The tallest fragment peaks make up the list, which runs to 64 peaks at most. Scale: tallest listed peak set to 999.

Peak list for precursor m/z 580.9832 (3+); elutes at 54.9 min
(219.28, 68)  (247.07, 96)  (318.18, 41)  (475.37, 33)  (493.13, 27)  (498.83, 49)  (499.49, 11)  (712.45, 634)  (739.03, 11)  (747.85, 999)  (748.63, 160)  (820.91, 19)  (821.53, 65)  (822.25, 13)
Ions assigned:
712.45: y13²⁺
475.37: y13³⁺
747.85: y14²⁺ +A
247.07: b2 +VF
318.18: b3 +A
219.28: a2
Possible sequences:
  VFAPTAVSETVLN(deam)VHR	50%

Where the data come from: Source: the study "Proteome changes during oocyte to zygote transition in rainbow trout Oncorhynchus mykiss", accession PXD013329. The sample material stems from Oncorhynchus mykiss. The study measures proteome changes in rainbow trout eggs across the oocyte-to-zygote transition using label-free quantification. Eggs from six females were sampled unfertilized and at 50 min, 200 min and 15 h after fertilization. Eggs bead-pulverized in 1% SDS; 100 µg protein run briefly into SDS-PAGE, lanes cut, reduced, alkylated, trypsin in-gel digested; nanoLC C18 60 min gradient, Orbitrap top-4 data-dependent acquisition. Experimental condition: material: egg; extract: 1% SDS lysate, in-gel trypsin digest. The protein sample was treated with trypsin for digestion. The spectra come from LTQ Orbitrap Elite, and fragmentation was by CID. The fragment scans are low resolution (about ±0.5 m/z).